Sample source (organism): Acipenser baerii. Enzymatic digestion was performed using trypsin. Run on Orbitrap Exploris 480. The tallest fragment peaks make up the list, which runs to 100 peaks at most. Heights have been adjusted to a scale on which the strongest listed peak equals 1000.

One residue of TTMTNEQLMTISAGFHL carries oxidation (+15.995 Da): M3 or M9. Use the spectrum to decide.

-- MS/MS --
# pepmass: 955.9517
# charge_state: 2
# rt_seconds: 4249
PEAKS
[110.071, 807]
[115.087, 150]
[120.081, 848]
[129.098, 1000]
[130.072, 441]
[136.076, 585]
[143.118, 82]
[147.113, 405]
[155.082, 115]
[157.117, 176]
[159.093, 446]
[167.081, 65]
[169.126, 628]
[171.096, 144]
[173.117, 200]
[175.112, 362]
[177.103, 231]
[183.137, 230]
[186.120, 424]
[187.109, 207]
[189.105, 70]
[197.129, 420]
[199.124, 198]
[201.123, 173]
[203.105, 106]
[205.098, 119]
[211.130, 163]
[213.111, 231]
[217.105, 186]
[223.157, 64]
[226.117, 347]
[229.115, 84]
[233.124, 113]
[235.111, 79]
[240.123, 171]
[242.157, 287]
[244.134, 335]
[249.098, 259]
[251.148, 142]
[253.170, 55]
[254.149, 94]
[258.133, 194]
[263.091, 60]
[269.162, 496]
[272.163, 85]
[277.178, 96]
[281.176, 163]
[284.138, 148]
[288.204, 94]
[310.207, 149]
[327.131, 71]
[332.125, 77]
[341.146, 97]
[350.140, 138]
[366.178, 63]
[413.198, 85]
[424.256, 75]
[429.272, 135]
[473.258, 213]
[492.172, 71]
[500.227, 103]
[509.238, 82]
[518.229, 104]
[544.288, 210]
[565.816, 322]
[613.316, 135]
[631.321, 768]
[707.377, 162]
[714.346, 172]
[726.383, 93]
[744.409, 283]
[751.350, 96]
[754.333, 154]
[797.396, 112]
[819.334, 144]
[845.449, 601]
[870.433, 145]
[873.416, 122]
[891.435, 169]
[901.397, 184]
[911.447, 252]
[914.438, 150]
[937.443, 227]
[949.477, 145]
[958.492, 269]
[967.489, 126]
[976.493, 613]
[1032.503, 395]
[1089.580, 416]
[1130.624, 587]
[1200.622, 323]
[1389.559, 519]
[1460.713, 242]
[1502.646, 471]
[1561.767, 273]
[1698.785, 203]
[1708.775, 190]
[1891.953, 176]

What is seen for y(9) at 976.493, y(10) at 1089.580 and y(14) at 1561.767 fits M3 and does not fit M9. The modification resides on M3; written in full, TTM[Oxidation]TNEQLMTISAGFHL.

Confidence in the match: secure
Annotated peaks: immonium H = 110.071; immonium F = 120.081; b(2) = 203.105; int ISA-H2O = 254.149; y(2) = 269.162; int ISA = 272.163; b(3)-H2O = 332.125; b(3) = 350.140; y(4) = 473.258; y(5) = 544.288; y(6)-H2O = 613.316; y(6) = 631.321; y(7)-H2O = 726.383; y(7) = 744.409; y(8) = 845.449; y(9)-H2O = 958.492; y(9) = 976.493; y(10) = 1089.580; y(11)-NH3 = 1200.622; y(13) = 1460.713; y(14) = 1561.767; y(15) = 1708.775